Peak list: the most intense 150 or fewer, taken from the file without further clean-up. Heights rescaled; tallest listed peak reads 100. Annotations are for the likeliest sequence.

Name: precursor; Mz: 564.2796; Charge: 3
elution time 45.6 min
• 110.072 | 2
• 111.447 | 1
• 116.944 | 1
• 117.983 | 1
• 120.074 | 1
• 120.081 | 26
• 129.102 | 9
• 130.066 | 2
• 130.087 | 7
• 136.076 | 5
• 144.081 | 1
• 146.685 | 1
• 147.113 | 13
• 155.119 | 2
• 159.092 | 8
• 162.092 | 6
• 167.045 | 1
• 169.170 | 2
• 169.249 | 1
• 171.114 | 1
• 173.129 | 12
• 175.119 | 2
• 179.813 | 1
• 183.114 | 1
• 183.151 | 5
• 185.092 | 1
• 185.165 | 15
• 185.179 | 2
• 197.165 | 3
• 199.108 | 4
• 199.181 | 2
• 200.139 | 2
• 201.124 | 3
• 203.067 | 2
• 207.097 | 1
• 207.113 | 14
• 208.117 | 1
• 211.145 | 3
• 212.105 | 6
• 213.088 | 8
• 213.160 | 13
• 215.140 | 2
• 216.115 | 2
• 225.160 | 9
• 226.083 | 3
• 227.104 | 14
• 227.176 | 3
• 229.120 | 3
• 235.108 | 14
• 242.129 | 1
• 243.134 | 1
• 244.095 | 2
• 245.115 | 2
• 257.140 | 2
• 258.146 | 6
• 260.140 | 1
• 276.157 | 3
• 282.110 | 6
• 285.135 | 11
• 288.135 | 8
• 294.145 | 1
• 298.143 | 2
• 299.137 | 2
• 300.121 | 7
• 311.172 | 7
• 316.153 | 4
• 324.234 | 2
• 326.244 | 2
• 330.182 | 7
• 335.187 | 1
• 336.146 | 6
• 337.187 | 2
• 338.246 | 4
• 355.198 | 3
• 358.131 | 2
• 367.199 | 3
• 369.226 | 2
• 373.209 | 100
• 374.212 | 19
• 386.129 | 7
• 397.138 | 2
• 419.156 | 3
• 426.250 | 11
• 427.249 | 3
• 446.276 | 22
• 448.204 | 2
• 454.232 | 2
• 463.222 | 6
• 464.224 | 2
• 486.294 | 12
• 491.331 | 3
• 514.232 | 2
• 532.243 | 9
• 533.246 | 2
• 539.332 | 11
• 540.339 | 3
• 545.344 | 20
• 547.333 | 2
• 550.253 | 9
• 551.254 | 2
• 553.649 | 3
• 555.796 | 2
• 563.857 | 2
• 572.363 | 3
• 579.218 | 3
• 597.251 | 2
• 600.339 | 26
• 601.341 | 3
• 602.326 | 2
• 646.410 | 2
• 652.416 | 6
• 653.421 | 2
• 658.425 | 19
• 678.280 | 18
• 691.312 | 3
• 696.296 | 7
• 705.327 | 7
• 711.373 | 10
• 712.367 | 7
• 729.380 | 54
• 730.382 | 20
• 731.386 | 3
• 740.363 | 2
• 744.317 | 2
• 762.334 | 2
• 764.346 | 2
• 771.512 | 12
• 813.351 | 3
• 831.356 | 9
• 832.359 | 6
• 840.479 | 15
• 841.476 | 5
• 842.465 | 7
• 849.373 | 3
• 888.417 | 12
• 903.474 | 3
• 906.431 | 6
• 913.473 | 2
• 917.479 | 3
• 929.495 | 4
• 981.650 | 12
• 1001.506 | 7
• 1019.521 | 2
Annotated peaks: 147.113 y(1); 276.157 y(2); 373.209 y(3); 486.294 y(4); 600.339 y(5); 729.380 y(6); 842.465 y(7); 929.495 y(8); 235.108 b(2); 463.222 b(4); 550.253 b(5); 762.334 b(7); 849.373 b(8); 129.102 y(1)-H2O; 130.087 y(1)-NH3; 258.146 y(2)-H2O; 355.198 y(3)-H2O; 711.373 y(6)-H2O; 330.182 b(3)-H2O; 532.243 b(5)-H2O; 744.317 b(7)-H2O; 831.356 b(8)-H2O; 207.113 a(2); 173.129 int. SI-CO; 183.114 int. SI-H2O; 183.151 int. IP-CO; 185.092 int. SP; 199.108 int. PE-CO; 201.124 int. SI; 203.067 int. DS; 211.145 int. IP; 213.088 int. PD; 215.140 int. LE-CO; 226.083 int. EN-H2O; 227.104 int. PE; 229.120 int. ID; 243.134 int. LE; 244.095 int. EN; 282.110 int. DSP-H2O; 298.143 int. SID-H2O; 300.121 int. DSP; 316.153 int. SID; 454.232 int. ENIP; 120.081 imm. F; 208.117 a(2) M+1; 374.212 y(3) M+1; 464.224 b(4) M+1; 533.246 b(5)-H2O M+1; 551.254 b(5) M+1; 601.341 y(5) M+1; 730.382 y(6) M+1; 731.386 y(6) M+2; 832.359 b(8)-H2O M+1
Peptide: FSIDSPDSLENIPEK
Reliability: firm, 99%
Next best: none in contention
Mods: none; Theoretical neutral mass: 1689.8097 Da; Precursor error: +4.3 ppm; Matched intensity: 54%; Backbone bonds with an ion: 11 of 14; Neutral mass: 1689.817 Da; Stretches of unproven order: F1-S2, I3-D4, P6-D7

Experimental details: In terms of species, the sample is from Homo sapiens. Fragmentation type: HCD.